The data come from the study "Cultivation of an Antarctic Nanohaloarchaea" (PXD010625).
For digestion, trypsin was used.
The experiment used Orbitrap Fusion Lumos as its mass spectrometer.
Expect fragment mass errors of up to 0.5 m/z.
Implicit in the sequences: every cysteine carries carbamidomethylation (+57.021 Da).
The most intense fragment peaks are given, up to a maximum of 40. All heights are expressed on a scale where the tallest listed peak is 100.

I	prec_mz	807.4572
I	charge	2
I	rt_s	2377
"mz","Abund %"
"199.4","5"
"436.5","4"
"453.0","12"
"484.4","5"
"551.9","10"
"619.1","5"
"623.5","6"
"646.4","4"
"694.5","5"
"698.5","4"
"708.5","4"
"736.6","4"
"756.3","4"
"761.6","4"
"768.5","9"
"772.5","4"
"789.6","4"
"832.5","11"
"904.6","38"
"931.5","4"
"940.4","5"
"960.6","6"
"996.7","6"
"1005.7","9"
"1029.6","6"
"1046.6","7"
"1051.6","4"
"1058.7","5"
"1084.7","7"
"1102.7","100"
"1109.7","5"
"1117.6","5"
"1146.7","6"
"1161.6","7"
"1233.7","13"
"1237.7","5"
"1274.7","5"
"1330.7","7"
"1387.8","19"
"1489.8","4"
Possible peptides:
- LLGPMPTPAIAYLTR	0.99
Mods: none; Error: -0.8 ppm; Share of listed intensity explained: 63%; Bond coverage: 8 of 14; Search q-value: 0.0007; Neutral mass: 1612.900 Da; Residues whose order the peaks leave open: P8-A9, A11-R15
Explained peaks: y10 1102.7, y8 904.6, y13 1387.8, y11 1233.7, y8^2 453.0, y10^2 551.9, y9 1005.7, y12 1330.7, y10-18 1084.7, y5 623.5, a5 484.4, y13^2 694.5, y6 736.6